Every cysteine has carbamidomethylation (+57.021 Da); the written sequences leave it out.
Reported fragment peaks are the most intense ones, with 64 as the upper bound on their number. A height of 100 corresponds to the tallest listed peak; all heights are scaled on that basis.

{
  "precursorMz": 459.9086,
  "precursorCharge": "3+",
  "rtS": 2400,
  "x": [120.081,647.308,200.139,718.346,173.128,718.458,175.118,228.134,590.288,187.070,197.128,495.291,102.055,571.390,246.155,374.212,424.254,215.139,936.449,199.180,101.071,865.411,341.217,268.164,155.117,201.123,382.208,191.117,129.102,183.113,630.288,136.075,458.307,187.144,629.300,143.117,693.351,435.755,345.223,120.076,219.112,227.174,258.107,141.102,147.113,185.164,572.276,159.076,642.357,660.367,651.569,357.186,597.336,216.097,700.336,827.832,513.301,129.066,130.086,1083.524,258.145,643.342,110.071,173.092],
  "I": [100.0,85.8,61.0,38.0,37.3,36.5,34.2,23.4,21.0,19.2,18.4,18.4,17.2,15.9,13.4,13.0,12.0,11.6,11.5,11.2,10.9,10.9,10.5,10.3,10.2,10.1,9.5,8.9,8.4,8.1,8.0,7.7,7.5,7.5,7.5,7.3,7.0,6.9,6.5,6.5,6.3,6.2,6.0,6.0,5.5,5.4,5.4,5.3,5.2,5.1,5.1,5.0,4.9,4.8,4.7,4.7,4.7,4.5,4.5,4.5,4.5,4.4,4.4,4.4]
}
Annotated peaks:
y_1 +R 175.118
y_2 +A 246.155
y_3 +Q 374.212
y_5 +ES 590.288
y_6 +G 647.308
y_7 +A 718.346
y_8 +F 865.411
y_9 +A 936.449
b_2 +NI 228.134
b_3 +L 341.217
b_5 +TA 513.301
b_6 +F 660.367
y_3-NH3 357.186
y_5-H2O 572.276
y_6-H2O 629.300
y_7-H2O 700.336
b_4-H2O 424.254
b_5-H2O 495.291
b_6-H2O 642.357
b_6-NH3 643.342
a_2 200.139
AG internal 129.066
GE-CO internal 159.076
TA internal 173.092
GE internal 187.070
LT-CO internal 187.144
AF-CO internal 191.117
LT-H2O internal 197.128
IL-CO internal 199.180
LT internal 215.139
SQ internal 216.097
AF internal 219.112
IL internal 227.174
AGE internal 258.107
immonium Q 101.071
immonium E 102.055
immonium F 120.081
Sequence: NILTAFAGESQAR, probability 99%
Modified residues: none | Chemical formula: C59H96N18O20 | Precursor error: -0.6 ppm | Intensity explained: 72% | Bond coverage: 10 of 12 | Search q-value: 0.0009

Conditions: Recorded for this sample: organism: Homo sapiens; material: ancient dental calculus; protein fraction: insoluble (GuHCl). Peptides were generated by digestion with trypsin.